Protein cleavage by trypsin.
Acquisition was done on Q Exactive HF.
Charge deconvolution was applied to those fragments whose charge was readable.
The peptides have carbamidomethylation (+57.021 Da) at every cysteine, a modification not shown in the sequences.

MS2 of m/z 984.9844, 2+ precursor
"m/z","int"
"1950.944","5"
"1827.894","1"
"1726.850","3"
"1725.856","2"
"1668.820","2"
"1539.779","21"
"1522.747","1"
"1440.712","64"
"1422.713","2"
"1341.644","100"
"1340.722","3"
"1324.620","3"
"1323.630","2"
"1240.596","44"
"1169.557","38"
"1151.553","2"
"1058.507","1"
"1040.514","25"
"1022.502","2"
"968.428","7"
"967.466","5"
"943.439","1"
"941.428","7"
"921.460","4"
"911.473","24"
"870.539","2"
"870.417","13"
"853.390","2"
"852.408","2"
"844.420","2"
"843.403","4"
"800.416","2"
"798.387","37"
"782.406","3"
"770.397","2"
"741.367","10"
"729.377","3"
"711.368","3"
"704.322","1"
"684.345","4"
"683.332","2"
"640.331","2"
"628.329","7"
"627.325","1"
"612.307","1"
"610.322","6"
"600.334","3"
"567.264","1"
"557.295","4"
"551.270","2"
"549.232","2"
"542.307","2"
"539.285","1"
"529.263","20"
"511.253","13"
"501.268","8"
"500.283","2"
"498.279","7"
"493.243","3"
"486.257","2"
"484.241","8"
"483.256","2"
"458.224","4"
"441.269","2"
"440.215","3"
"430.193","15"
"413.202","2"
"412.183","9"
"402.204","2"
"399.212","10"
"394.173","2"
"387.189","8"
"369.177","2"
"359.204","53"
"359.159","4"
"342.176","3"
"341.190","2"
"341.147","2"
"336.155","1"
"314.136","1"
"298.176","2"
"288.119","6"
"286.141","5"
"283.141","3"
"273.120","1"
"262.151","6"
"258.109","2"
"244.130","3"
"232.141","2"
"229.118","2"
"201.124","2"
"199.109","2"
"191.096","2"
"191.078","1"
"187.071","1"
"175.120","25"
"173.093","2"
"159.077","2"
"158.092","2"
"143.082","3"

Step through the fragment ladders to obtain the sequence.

The neutral mass calculated from the precursor m/z 984.9844 and charge 2+ is 1967.954 Da.

Beginning at water plus a proton (19.018), read the y ions from the C-terminus:
y1 175.120: +156.102 = R
y2 262.151: +87.031 = S
y3 399.212: +137.061 = H
y4 498.279: +99.067 = V
y5 627.325: +129.046 = E
y6 684.345: +57.020 = G
y7 741.367: +57.022 = G
y8 798.387: +57.020 = G
y9 911.473: +113.086 = L/I
y10 1040.514: +129.041 = E
y11 1169.557: +129.043 = E
y12 1240.596: +71.039 = A
y13 1341.644: +101.048 = T
y14 1440.712: +99.068 = V
y15 1539.779: +99.067 = V
y16 1668.820: +129.041 = E
y17 1725.856: +57.036 = G
Spacing between the final y ion and MH+: 243.11 = a gap that could be D + K, or G + W

b ions in order from the N-terminus, measured from a proton (1.007):
b2 143.082: +142.075 = perhaps A + A
b3 244.130: +101.048 = T
b? 430.193: +186.063 = a gap that could be W, or A + D, or E + G
b? 529.263: +99.070 = V
b? 628.329: +99.066 = V
b? 729.377: +101.048 = T
b? 800.416: +71.039 = A
b? 1058.507: +258.091 = perhaps E + E

Putting the steps together: <gap 142.075>TGEVVTAEELGGGEVHSR. This is not a full sequence. Read L as L or I.

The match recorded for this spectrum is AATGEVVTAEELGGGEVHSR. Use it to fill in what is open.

AA accounts for the 142.075 gap (calc. 142.074).
The whole peptide comes to 1967.955 Da, against 1967.954 measured.

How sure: 0.99
Ions assigned:
ion	m/z
y1	175.120
y2	262.151
y3	399.212
y4	498.279
y5	627.325
y6	684.345
y7	741.367
y8	798.387
y9	911.473
y10	1040.514
y11	1169.557
y12	1240.596
y13	1341.644
y14	1440.712
y15	1539.779
y15 2+	770.397
y16	1668.820
y17	1725.856
b2	143.082
b3	244.130
b5	430.193
b6	529.263
b7	628.329
b8	729.377
b9	800.416
b11	1058.507
y1-NH3	158.092
y10-H2O	1022.502
y11-H2O	1151.553
y13-H2O	1323.630
y14-H2O	1422.713
y15-NH3	1522.747
b4-H2O	283.141
b5-H2O	412.183
b6-H2O	511.253
b7-H2O	610.322
b8-H2O	711.368
b9-H2O	782.406
a6	501.268
a7	600.334
int(TG)	159.077
int(AT)	173.093
int(GE)	187.071
int(VT)	201.124
int(EV)	229.118
int(GEV)	286.141
int(TGE)	288.119
int(ATGE)	359.159
int(TGEV)	387.189
y17 M+1	1726.850